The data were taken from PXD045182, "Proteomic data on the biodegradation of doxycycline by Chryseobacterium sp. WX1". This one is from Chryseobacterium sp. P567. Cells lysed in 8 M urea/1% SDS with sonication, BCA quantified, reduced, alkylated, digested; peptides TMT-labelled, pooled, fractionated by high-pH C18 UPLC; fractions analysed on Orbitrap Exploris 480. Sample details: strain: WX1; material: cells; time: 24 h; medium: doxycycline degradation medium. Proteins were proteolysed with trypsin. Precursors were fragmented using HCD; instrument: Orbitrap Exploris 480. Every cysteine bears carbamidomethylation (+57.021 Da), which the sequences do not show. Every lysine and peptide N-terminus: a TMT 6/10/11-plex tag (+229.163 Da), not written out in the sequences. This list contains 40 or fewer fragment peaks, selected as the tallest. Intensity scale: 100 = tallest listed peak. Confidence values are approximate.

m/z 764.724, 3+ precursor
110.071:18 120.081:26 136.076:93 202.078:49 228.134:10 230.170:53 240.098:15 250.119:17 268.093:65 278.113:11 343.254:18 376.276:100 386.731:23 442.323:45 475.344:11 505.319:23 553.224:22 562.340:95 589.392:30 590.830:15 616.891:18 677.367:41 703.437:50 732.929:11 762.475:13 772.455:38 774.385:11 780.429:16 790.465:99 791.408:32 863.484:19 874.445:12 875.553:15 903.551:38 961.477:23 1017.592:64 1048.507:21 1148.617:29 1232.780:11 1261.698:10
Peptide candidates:
#1 LVFNSINYSSM(ox)NDGEK 99%
Modifications: oxidation on M11
Formula: C94[13C]8H160N22[15N]2O33S
Intensity explained: 75%
From protein: Adenosine kinase (EU348_09925, A0A411DMC6)
Neutral mass: 2291.150 Da
Order not fixed by the main ion series: Y8-M11
Fragment ions:
120.081,F immonium
136.076,Y immonium
228.134,internal IN
230.170,cleaved tag
250.119,internal NY-28
278.113,internal NY
343.254,b1
376.276,y1
442.323,b2
505.319,y2
562.340,y3
589.392,b3
677.367,y4
703.437,b4
762.475,a5
772.455,b5-18
774.385,y5-17
790.465,b5
791.408,y5
874.445,y6-64
875.553,a6
903.551,b6
961.477,y7-64
1017.592,b7
1048.507,y8-64